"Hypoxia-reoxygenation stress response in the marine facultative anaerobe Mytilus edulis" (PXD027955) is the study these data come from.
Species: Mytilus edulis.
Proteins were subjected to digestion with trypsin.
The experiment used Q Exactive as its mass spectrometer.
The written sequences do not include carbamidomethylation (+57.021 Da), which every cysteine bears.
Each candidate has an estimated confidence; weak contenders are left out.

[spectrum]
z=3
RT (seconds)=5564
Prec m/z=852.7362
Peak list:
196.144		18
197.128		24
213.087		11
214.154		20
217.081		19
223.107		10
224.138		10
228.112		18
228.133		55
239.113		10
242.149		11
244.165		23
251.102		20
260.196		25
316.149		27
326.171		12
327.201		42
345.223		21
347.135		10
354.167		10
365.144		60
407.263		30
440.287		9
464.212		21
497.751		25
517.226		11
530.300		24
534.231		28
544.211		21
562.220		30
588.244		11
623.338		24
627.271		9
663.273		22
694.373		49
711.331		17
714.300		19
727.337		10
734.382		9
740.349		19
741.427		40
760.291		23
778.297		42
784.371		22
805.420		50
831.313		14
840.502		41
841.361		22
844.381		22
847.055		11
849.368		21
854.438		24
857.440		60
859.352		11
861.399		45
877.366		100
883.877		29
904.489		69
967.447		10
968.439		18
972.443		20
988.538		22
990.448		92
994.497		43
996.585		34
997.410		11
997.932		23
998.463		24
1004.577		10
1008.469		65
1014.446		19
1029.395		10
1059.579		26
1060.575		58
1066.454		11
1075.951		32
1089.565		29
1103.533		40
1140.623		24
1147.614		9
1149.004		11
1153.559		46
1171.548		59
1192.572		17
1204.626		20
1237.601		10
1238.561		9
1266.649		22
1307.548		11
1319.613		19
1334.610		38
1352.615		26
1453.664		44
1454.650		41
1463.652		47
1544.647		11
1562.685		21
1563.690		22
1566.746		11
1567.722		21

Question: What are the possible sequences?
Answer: YSSSHTDVIITDNEHYASEFLK
ID confidence: 0.99
Lower-ranked matches: nothing close

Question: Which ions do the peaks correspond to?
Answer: 260.196 y2+ +LK; 407.263 y3+ +F; 623.338 y5+ +SE; 694.373 y6+ +A; 857.440 y7+ +Y; 994.497 y8+ +H; 497.751 y8++; 1237.601 y10+ +NE; 1352.615 y11+ +D; 1453.664 y12+ +T; 727.337 y12++; 1566.746 y13+ +I; 1153.559 y20++; 251.102 b2+ +YS; 562.220 b5+ +SSH; 663.273 b6+ +T; 778.297 b7+ +D; 877.366 b8+ +V; 990.448 b9+ +I; 1103.533 b10+ +I; 1319.613 b12+ +TD; 1562.685 b14+ +NE; 967.447 b17++ +HYA; 1149.004 b20++ +SEF; 1334.610 y11-H2O+; 544.211 b5-H2O+; 760.291 b7-H2O+; 859.352 b8-H2O+; 972.443 b9-H2O+; 841.361 b15-H2O++; 1066.454 b19-H2O++; 223.107 a2+; 534.231 a5+; 849.368 a8+; 847.055 parent-NH3+++; 316.149 internal TDV; 1563.690 b14+ iso1

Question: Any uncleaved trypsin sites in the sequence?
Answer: There are none.

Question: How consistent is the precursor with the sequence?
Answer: Calc. m/z 852.7345, error +2.0 ppm.

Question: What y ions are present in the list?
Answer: y2, y3, y5, y6, y7, y8, y10, y11, y12, y13 and y20.

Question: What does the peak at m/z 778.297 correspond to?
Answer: mz=778.297; ion=b7+; description=the first 7 residues (YSSSHTD), charge 1+